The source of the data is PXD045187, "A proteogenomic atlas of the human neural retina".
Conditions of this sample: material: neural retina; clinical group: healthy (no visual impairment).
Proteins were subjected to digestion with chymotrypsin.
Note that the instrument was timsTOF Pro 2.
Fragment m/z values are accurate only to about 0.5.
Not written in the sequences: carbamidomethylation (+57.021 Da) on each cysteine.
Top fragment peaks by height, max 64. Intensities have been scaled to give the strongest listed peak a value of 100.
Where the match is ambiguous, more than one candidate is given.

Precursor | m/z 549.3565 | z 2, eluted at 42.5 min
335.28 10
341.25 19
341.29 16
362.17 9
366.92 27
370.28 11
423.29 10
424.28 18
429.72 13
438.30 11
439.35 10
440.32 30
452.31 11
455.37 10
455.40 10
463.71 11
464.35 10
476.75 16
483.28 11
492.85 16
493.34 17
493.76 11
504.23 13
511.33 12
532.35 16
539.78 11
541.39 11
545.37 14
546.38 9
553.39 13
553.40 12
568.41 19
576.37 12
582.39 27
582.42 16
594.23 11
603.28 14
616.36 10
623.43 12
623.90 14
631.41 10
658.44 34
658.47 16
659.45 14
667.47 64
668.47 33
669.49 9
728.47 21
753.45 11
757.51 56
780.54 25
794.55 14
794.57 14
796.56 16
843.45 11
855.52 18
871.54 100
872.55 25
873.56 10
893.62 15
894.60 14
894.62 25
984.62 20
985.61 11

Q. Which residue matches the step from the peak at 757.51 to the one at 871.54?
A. Between the peaks lies a gap of 114.03, matching asparagine (N), for which the residue mass is 114.04.

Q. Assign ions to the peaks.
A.
mz,ion
871.54,y7
757.51,y6
658.44,y5
440.32,b4
872.55,y7 iso1
984.62,y8
341.25,b3
492.85,y8²⁺
893.62,b8
794.55,b7
545.37,y4
553.39,b5
985.61,y8 iso1
423.29,b4-NH3

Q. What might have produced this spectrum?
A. IINVIKLVW, probability 99%

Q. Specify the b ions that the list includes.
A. b3, b4, b5, b7 and b8.